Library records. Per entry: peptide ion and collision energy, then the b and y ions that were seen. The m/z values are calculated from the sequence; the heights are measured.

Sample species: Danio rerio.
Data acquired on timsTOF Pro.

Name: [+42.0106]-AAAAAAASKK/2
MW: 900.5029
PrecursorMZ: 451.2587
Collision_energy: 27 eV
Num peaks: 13
256.129 79 b3
275.208 40 y2
327.166 68 b4
362.240 46 y3
398.203 24 b5
433.277 100 y4
469.241 55 b6
504.314 97 y5
540.278 8 b7
575.351 75 y6
646.388 8 y7
717.425 10 y8
788.462 17 y9

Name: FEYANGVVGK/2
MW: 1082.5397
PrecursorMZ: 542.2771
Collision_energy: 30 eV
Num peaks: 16
204.134 5 y2
277.118 35 b2
303.203 6 y3
402.271 4 y4
440.182 9 b3
459.293 23 y5
511.219 2 b4
573.336 25 y6
625.262 2 b5
644.373 47 y7
682.283 4 b6
781.352 1 b7
807.436 100 y8
880.420 1 b8
936.479 3 y9
937.441 1 b9

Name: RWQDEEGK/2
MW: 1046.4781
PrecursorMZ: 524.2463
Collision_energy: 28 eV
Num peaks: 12
204.134 34 y2
333.177 48 y3
343.188 20 b2
462.219 33 y4
471.246 26 b3
577.246 35 y5
586.273 100 b4
705.305 21 y6
715.316 12 b5
844.358 52 b6
891.384 22 y7
901.380 15 b7

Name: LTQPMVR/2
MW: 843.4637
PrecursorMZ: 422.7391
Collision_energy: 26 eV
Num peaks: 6
274.187 18 y2
405.228 30 y3
502.281 100 y4
630.339 19 y5
670.359 17 b6
731.387 27 y6

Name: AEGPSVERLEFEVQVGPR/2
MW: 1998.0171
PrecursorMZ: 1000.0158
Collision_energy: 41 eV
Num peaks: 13
428.262 51 y4
442.193 100 b5
541.262 97 b6
556.320 79 y5
655.389 59 y6
670.304 26 b7
784.431 38 y7
826.405 33 b8
931.500 77 y8
1060.542 82 y9
1068.532 28 b10
1173.626 26 y10
1344.643 74 b12

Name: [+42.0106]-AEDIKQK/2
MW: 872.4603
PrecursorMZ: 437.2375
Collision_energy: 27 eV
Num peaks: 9
275.171 53 y2
358.124 16 b3
403.266 65 y3
471.209 9 b4
516.350 42 y4
599.304 25 b5
631.377 20 y5
727.362 9 b6
760.420 100 y6

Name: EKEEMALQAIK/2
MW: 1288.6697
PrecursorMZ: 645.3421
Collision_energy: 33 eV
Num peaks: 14
260.197 10 y2
387.187 73 b3
459.293 13 y4
516.230 12 b4
572.377 66 y5
643.414 100 y6
647.271 63 b5
718.308 36 b6
774.454 29 y7
903.497 33 y8
959.450 12 b8
1030.487 10 b9
1032.539 31 y9
1143.571 54 b10

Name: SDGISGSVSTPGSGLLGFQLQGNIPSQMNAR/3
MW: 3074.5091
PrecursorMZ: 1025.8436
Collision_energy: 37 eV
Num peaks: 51
246.123 1 y4^2
246.156 5 y2
260.088 5 b3
353.669 2 y6^2
360.199 13 y3
373.172 3 b4
402.195 14 y7^2
458.737 9 y8^2
460.204 5 b5
491.239 8 y4
515.759 3 y9^2
517.225 3 b6
544.269 4 y10^2
604.257 4 b7
608.299 5 y11^2
619.298 6 y5
664.841 5 y12^2
703.326 14 b8
706.330 4 y6
728.870 4 y13^2
790.358 3 b9
802.404 5 y14^2
803.383 100 y7
830.915 3 y15^2
887.457 1 y16^2
891.405 20 b10
916.467 4 y8
943.999 5 y17^2
972.510 4 y18^2
988.458 2 b11
1016.026 2 y19^2
1030.510 4 y9
1044.536 3 y20^2
1045.480 3 b12
1087.531 4 y10
1093.063 10 y21^2
1132.512 1 b13
1143.587 2 y22^2
1187.103 4 y23^2
1189.533 2 b14
1215.590 2 y11
1236.637 3 y24^2
1280.153 2 y25^2
1302.617 2 b15
1308.664 2 y26^2
1328.674 1 y12
1352.180 3 y27^2
1415.701 2 b16
1456.733 2 y13
1472.723 1 b17
1660.822 1 y15

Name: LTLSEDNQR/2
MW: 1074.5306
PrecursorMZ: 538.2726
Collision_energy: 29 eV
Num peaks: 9
215.139 33 b2
303.178 55 y2
415.255 46 b4
417.220 50 y3
532.247 66 y4
661.290 23 y5
748.322 82 y6
861.406 99 y7
962.454 100 y8

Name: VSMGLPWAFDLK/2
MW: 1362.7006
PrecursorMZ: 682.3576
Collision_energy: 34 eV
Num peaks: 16
260.197 20 y2
318.148 22 b3
375.170 100 b4
375.224 26 y3
488.254 31 b5
522.292 75 y4
585.307 21 b6
593.329 34 y5
779.409 46 y6
842.423 19 b8
876.461 55 y7
989.545 11 y8
1046.567 36 y9
1177.607 20 y10
1217.602 4 b11
1264.639 9 y11

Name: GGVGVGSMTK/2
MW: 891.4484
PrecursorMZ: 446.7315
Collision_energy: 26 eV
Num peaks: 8
248.160 32 y2
271.140 8 b4
379.201 18 y3
466.233 31 y4
523.254 57 y5
622.323 17 y6
679.344 100 y7
778.413 4 y8

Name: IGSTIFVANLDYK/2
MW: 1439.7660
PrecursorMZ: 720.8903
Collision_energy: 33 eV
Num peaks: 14
258.145 26 b3
310.176 50 y2
359.193 36 b4
425.203 51 y3
472.277 100 b5
538.287 43 y4
619.345 24 b6
652.330 36 y5
718.413 45 b7
723.367 26 y6
789.451 10 b8
822.436 35 y7
969.504 54 y8
1082.588 42 y9

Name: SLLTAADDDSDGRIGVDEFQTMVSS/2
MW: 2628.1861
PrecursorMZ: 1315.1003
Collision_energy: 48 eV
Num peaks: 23
292.150 38 y3
314.207 27 b3
415.255 53 b4
423.191 75 y4
486.292 12 b5
524.238 38 y5
557.329 14 b6
652.297 100 y6
672.356 13 b7
787.383 35 b8
799.365 42 y7
902.410 68 b9
928.408 13 y8
989.442 29 b10
1043.435 13 y9
1104.469 16 b11
1142.503 25 y10
1161.491 45 b12
1199.525 81 y11
1317.592 29 b13
1430.676 23 b14
1487.697 12 b15
1525.732 38 y14